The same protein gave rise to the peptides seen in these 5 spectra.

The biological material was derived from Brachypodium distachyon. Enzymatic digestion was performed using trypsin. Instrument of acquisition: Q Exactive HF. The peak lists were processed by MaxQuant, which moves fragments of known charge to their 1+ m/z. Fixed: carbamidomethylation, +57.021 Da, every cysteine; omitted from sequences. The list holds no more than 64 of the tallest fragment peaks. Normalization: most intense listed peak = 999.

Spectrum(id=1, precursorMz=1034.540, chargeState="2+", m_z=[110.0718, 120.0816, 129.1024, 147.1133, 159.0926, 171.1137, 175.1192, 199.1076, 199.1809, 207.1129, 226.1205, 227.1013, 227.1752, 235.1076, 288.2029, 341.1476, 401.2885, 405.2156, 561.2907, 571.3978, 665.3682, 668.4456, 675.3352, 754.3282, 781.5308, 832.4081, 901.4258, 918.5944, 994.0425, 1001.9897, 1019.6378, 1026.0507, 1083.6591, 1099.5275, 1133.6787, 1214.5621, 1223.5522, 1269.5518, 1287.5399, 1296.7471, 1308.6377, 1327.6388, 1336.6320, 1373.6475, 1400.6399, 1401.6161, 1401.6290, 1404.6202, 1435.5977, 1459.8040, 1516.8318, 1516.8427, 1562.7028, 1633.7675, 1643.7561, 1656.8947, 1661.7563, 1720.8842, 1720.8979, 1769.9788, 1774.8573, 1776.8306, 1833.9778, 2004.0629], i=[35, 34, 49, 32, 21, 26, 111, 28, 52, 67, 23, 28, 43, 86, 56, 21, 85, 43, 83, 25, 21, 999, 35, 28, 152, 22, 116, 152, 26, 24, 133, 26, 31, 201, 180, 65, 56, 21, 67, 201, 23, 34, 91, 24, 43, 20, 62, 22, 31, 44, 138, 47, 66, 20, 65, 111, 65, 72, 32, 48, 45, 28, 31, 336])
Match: SFIGM(ox)GYYNTHIPAVILR
Assignment confidence: 99%
Assignments: 110.07 is immonium H | 120.08 is immonium F | 171.11 is internal-IG | 175.12 is y1 | 199.18 is internal-IL-CO | 207.11 is a2 | 227.18 is internal-IL | 235.11 is b2 | 288.20 is y2 | 401.29 is y3 | 405.22 is b4 | 571.40 is y5 | 668.45 is y6 | 754.33 is b7-H2O | 781.53 is y7 | 918.59 is y8 | 1019.64 is y9 | 1133.68 is y10 | 1223.55 is b11-CH4SO | 1269.55 is b11-H2O | 1287.54 is b11 | 1296.75 is y11 | 1336.63 is b12-CH4SO | 1400.64 is b12 | 1459.80 is y12 | 1516.83 is y13 | 1656.89 is y15-CH4SO | 1720.88 is y15 | 1769.98 is y16-CH4SO | 1833.98 is y16

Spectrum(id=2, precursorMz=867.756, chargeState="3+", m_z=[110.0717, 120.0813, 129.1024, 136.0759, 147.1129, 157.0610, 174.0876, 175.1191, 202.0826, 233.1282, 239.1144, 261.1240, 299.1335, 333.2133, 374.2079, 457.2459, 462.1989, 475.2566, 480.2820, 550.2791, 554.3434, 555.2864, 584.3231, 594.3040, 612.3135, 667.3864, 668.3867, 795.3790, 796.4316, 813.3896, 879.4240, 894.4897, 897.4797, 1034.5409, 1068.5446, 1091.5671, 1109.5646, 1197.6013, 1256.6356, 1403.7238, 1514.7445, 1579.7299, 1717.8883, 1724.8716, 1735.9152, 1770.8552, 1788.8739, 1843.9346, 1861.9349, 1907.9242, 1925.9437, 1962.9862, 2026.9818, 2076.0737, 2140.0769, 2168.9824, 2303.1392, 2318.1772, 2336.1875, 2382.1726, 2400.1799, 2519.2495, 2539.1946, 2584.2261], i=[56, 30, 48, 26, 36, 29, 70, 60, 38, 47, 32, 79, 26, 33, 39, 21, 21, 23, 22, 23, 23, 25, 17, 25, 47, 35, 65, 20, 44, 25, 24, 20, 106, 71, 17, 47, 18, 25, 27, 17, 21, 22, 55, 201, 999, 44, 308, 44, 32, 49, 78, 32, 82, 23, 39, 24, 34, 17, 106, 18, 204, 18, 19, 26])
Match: NSPYLTHPIFSM(ox)YHTEHELLR
Assignment confidence: 99%
Assignments: 110.07 is immonium H | 120.08 is immonium F | 136.08 is immonium Y | 174.09 is a2 | 175.12 is y1 | 202.08 is b2 | 299.13 is b3 | 374.21 is internal-PYL | 462.20 is b4 | 475.26 is internal-PYLT | 612.31 is internal-PYLTH | 667.39 is y5 | 795.38 is b7-H2O | 796.43 is y6 | 813.39 is b7 | 897.48 is y7 | 1034.54 is y8 | 1197.60 is y9 | 1514.74 is y12-CH4SO | 1724.87 is y14-CH4SO | 1770.86 is y14-H2O | 1788.87 is y14 | 1861.93 is y15-CH4SO | 1907.92 is y15-H2O | 1925.94 is y15 | 1962.99 is y16-CH4SO | 2026.98 is y16 | 2076.07 is y17-CH4SO | 2140.08 is y17 | 2303.14 is y18 | 2336.19 is y19-CH4SO | 2382.17 is y19-H2O | 2400.18 is y19

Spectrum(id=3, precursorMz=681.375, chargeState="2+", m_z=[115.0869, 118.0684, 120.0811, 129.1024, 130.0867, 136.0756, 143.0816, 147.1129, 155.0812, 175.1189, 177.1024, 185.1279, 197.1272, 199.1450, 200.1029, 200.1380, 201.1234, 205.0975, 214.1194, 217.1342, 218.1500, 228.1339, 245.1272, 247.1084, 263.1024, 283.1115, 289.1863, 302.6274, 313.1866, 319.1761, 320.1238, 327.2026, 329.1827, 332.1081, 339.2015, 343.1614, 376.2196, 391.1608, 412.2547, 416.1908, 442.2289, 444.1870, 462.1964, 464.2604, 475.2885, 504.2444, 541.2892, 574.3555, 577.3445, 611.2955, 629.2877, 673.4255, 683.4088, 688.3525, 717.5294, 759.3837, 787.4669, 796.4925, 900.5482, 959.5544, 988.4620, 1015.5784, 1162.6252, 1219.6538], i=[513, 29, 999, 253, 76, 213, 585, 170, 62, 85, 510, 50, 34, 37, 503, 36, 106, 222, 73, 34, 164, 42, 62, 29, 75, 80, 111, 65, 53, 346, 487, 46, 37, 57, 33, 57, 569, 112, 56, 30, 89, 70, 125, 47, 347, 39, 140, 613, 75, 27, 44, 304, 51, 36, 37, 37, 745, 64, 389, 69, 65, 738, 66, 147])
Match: AAGFDLNVVVSAAK
Assignment confidence: 99%
Assignments: 115.09 is a2 | 120.08 is immonium F | 129.10 is y1-H2O | 130.09 is y1-NH3 | 143.08 is b2 | 147.11 is y1 | 177.10 is internal-GF-CO | 199.15 is internal-VV | 200.10 is b3 | 200.14 is y2-H2O | 201.12 is y2-NH3 | 205.10 is internal-GF | 214.12 is internal-NV | 218.15 is y2 | 228.13 is internal-LN | 263.10 is internal-FD | 289.19 is y3 | 313.19 is internal-NVV | 320.12 is internal-GFD | 327.20 is internal-LNV | 329.18 is internal-VSAA | 343.16 is internal-DLN | 376.22 is y4 | 391.16 is internal-AGFD | 412.25 is internal-NVVV | 442.23 is internal-DLNV | 444.19 is b5-H2O | 462.20 is b5 | 475.29 is y5 | 574.36 is y6 | 673.43 is y7 | 787.47 is y8 | 900.55 is y9 | 1015.58 is y10 | 1219.65 is y12

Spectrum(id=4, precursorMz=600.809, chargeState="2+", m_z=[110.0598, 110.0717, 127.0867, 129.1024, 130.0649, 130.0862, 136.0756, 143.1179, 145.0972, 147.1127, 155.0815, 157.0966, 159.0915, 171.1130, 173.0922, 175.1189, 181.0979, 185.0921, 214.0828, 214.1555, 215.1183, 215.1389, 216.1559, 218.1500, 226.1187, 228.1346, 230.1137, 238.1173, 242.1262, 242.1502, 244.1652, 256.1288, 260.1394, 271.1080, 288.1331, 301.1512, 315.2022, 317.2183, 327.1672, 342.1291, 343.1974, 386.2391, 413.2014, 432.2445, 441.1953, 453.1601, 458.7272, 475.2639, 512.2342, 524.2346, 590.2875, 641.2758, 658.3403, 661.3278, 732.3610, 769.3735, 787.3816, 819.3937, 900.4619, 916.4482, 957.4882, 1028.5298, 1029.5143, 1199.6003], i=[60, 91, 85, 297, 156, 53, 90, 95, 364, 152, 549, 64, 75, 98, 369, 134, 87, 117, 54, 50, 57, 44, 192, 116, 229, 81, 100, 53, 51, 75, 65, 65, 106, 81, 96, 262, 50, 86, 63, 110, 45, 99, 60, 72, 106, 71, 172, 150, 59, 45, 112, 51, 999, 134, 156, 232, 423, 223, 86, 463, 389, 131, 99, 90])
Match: ATAGIEPEDVAK
Assignment confidence: 99%
Assignments: 129.10 is y1-H2O | 130.09 is y1-NH3 | 143.12 is internal-GI-CO | 145.10 is a2 | 147.11 is y1 | 155.08 is b2-H2O | 171.11 is internal-GI | 173.09 is b2 | 218.15 is y2 | 226.12 is b3-H2O | 230.11 is internal-TAG | 242.15 is internal-AGI | 301.15 is b4 | 317.22 is y3 | 342.13 is internal-PED | 343.20 is internal-TAGI | 432.24 is y4 | 441.20 is internal-PEDV | 512.23 is internal-PEDVA | 658.34 is y6 | 769.37 is b8 | 787.38 is y7 | 900.46 is y8 | 957.49 is y9 | 1028.53 is y10

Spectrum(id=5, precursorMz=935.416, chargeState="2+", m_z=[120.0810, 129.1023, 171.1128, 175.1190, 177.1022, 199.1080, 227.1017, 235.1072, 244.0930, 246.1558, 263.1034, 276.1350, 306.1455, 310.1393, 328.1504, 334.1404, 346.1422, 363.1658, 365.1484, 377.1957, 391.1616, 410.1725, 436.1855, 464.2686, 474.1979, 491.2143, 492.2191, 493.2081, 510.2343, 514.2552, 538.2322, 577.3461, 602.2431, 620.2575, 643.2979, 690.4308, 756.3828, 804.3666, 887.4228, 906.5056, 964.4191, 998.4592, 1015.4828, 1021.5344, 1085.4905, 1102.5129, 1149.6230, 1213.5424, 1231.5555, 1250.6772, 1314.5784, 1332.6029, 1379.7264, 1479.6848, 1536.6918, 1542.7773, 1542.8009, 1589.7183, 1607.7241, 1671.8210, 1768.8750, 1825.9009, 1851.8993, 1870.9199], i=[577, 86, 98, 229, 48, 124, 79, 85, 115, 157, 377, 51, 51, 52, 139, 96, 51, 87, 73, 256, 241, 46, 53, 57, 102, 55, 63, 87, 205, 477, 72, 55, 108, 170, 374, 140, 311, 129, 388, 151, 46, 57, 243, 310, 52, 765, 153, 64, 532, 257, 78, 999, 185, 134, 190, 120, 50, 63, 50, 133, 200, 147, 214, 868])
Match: FDAGFTESQMLEHMAR
Assignment confidence: 99%
Assignments: 120.08 is immonium F | 175.12 is y1 | 235.11 is a2 | 244.09 is internal-DAG | 246.16 is y2 | 263.10 is b2 | 276.14 is internal-AGF | 306.15 is a3 | 334.14 is b3 | 363.17 is a4 | 377.20 is y3 | 391.16 is b4 | 510.23 is a5 | 514.26 is y4 | 538.23 is b5 | 643.30 is y5 | 756.38 is y6 | 804.37 is y14^2 | 887.42 is y7 | 998.46 is y8-NH3 | 1015.48 is y8 | 1085.49 is y9-NH3 | 1102.51 is y9 | 1213.54 is y10-H2O | 1231.56 is y10 | 1332.60 is y11 | 1479.68 is y12 | 1536.69 is y13 | 1589.72 is y14-H2O | 1607.72 is y14

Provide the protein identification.
Glycine cleavage system P protein (LOC100845191, I1HQW3).

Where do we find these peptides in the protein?
FDAGFTESQMLEHMAR (117-132), SFIGMGYYNTHIPAVILR (142-159), AAGFDLNVVVSAAK (249-262), NSPYLTHPIFSMYHTEHELLR (528-548), ATAGIEPEDVAK (887-898).

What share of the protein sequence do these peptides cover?
Covered: 81 of 1033 residues = 8%.